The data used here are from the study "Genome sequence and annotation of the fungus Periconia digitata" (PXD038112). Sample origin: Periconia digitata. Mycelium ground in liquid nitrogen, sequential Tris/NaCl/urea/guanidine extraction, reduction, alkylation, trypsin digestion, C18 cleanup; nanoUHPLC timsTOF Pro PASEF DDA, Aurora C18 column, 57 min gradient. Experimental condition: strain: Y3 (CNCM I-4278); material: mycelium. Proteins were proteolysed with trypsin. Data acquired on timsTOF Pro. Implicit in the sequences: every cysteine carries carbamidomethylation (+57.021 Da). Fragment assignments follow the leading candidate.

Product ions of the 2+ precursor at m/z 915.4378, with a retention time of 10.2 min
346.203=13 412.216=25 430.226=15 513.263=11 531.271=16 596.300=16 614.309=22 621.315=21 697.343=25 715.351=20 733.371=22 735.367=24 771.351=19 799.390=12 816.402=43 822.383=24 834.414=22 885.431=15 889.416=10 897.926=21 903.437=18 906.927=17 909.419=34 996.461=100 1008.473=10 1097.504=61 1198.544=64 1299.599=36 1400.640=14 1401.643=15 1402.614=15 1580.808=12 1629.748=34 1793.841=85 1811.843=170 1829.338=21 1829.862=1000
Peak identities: 346.20 y4 | 621.32 y7 | 735.37 y8 | 822.38 y9 | 909.42 y10 | 996.46 y11 | 1097.50 y12 | 1198.54 y13 | 1299.60 y14 | 1400.64 y15 | 1629.75 y18 | 430.23 b5 | 531.27 b6 | 733.37 b8 | 834.41 b9 | 1008.47 b11 | 771.35 y17-NH3++ | 412.22 b5-H2O | 513.26 b6-H2O | 614.31 b7-H2O | 715.35 b8-H2O | 816.40 b9-H2O | 903.44 b10-H2O | 906.93 precursor-NH3++ | 1829.86 precursor | 1401.64 y15 13C
Possible sequences:
- SLASATTTTSSSNSSTAAGK (0.99)
Modified residues: none
Elemental formula: C71H124N22O34
Intensity explained: 81%
Protein: Copper transport protein (PDIGIT_LOCUS8110, A0A9W4UFH1)
Position in protein: 105-124